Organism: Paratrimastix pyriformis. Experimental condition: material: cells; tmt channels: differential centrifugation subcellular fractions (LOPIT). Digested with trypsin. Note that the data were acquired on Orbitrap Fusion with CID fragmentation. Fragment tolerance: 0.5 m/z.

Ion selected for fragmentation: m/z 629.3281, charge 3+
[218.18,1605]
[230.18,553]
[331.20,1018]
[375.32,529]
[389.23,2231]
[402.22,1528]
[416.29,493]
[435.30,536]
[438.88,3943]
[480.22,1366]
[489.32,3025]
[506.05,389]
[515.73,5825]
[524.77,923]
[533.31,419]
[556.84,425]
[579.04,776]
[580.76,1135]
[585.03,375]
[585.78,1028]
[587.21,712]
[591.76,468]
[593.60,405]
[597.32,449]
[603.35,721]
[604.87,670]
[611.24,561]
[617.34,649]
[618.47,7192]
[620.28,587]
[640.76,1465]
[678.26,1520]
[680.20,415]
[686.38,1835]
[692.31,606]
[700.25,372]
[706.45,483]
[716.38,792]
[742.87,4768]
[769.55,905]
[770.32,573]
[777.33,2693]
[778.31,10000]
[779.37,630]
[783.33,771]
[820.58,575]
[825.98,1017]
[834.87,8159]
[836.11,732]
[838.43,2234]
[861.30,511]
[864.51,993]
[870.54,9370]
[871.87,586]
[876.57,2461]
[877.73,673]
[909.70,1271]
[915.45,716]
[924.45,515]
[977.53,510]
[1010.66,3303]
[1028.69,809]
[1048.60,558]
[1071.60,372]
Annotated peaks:
y_2	218.18
y_4	402.22
y_6	678.26
y_7	838.43
y_8	909.70
y_9	1010.66
b_5	777.33
b_5^2+	389.23
b_6	876.57
b_6^2+	438.88
b_7	977.53
b_7^2+	489.32
b_8	1048.60
b_8^2+	524.77
b_9^2+	604.87
b_10^2+	686.38
b_11^2+	742.87
b_12^2+	778.31
b_13^2+	834.87
b_14^2+	870.54
b_7-H2O^2+	480.22
b_13-H2O^2+	825.98
y_3 or b_1	331.20
b_8-H2O^2+ or y_5	515.73
b_12-H2O^2+ or y_14-H2O^2+	769.55
b_6 isotope	877.73
Peptide: (tmt)-TQGNFVTAC(cam)YLALAQ
Assignment confidence: high, 99%
Formula: C81[13C]4H133N20[15N]O25S
Precursor mass error: +1.0 ppm
Explained intensity: 71%
Backbone bonds with an ion: 10 of 14
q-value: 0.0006
Observed mass: 1884.962 Da
Termini: one end was not made by the enzyme
Order not shown by the fragments: T1-F5